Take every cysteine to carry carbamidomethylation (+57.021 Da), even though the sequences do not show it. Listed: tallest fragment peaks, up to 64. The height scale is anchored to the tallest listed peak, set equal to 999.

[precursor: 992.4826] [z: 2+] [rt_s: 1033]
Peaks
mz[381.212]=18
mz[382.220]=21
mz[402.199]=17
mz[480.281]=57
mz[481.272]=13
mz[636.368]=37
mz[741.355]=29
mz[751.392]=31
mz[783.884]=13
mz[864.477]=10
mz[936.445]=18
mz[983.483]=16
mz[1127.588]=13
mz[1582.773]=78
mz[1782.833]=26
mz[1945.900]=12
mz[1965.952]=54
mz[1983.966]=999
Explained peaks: {"y3 +FSK": 381.212, "y4 +V": 480.281, "y6 +GV": 636.368, "y7 +D": 751.392, "y8 +I": 864.477, "y14": 1582.773, "b5": 402.199, "b8 +PQN": 741.355, "parent-H2O(2+)": 983.483, "parent": 1983.966}
Candidate peptides:
- ISGGSPQNSEYIDGVVFSK (90%)
Mods: none; Formula: C87H134N22O31; Monoisotopic mass: 1982.9585 Da; Intensity explained: 88%; Bond coverage: 7 of 18; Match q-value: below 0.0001; Protein's organism: Saccharomyces cerevisiae; Neutral mass: 1982.951 Da; Order taken from the database: I1-S5, P6-N8, S9-Y11, G14-V15, F17-K19

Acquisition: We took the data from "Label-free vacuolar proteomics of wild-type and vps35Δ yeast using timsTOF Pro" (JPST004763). The sample derives from Saccharomyces cerevisiae. The sample: strain: BY4741; material: isolated vacuoles; genotype: wild type; time: stationary phase. Cleavage enzyme: trypsin. For these measurements the instrument was timsTOF Pro.